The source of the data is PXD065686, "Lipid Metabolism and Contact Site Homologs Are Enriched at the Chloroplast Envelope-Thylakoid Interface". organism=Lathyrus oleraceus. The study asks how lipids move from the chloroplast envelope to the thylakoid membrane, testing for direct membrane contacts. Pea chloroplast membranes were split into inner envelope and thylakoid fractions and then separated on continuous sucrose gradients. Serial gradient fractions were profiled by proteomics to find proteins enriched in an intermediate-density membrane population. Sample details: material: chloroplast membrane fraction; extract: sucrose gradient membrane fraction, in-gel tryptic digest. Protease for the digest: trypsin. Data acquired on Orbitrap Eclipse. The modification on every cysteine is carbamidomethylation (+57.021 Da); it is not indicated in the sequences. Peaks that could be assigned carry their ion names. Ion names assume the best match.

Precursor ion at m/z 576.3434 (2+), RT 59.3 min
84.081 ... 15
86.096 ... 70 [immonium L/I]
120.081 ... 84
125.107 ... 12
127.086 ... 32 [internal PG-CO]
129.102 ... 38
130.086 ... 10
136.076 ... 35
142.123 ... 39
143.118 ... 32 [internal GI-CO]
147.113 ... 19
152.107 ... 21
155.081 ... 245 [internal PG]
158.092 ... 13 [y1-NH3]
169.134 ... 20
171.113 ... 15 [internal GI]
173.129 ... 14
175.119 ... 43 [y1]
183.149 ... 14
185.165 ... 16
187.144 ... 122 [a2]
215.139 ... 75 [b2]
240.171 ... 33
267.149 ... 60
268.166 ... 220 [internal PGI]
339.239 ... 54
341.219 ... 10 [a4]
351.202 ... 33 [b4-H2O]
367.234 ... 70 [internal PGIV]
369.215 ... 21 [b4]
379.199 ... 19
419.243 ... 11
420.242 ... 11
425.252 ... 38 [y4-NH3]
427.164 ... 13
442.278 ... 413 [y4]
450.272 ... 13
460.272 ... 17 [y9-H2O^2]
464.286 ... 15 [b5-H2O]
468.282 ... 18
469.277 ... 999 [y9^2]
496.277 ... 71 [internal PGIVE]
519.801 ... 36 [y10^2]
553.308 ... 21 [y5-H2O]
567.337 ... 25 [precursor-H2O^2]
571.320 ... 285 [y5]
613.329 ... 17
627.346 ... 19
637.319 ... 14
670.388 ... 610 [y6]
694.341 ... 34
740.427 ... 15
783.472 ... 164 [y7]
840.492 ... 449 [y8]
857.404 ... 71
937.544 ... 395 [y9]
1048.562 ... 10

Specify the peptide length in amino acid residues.
A total of 11 residues.

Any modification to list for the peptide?
Nope.

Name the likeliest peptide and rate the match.
LTPGIVEPGLR
Probability correct: 0.99

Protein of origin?
Uncharacterized protein (KIW84_015369, A0A9D5BQC6, Pisum sativum), residues 575 to 585.